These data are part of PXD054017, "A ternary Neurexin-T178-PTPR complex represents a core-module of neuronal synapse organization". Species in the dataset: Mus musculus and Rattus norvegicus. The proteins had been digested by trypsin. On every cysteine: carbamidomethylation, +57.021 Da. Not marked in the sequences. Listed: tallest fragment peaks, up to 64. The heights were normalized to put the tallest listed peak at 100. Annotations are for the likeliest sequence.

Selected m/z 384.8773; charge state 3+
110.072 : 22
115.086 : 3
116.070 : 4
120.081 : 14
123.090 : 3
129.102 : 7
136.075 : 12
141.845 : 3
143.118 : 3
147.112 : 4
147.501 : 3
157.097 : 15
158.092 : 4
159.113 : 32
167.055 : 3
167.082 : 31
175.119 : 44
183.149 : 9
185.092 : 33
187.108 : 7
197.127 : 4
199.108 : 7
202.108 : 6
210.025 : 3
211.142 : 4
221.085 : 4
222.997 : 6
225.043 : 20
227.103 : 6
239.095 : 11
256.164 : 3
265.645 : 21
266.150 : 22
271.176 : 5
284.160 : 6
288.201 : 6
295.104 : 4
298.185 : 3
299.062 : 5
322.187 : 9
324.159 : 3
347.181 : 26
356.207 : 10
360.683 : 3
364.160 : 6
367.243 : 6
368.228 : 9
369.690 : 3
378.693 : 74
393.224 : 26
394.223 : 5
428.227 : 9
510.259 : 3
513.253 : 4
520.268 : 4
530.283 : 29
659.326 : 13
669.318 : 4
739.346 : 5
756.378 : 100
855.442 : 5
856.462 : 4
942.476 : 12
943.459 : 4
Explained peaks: {"y1": 175.12, "y2": 322.19, "y3": 393.22, "y4": 530.28, "y4 2+": 265.65, "y5": 659.33, "y6": 756.38, "y6 2+": 378.69, "y7": 855.44, "y7 2+": 428.23, "y8": 942.48, "y9 2+": 520.27, "y9 3+": 347.18, "b2": 211.14, "y1-NH3": 158.09, "y4-NH3": 513.25, "y6-NH3": 739.35, "y6-H2O 2+": 369.69, "a2": 183.15, "PS-CO internal": 157.10, "SV-CO internal": 159.11, "PS-H2O internal": 167.08, "PS internal": 185.09, "SV internal": 187.11, "VP internal": 197.13, "PE-CO internal": 199.11, "PE internal": 227.10, "PSV-H2O internal": 266.15, "PSV internal": 284.16, "PEH internal": 364.16, "PSVPE internal": 510.26, "imm. H": 110.07, "imm. F": 120.08}
Likeliest peptide: IPSVPEHAFR (secure)
Modifications: none | Theoretical neutral mass: 1151.6087 Da | Bonds covered: 9 of 9 | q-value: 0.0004 | Stretches of unproven order: none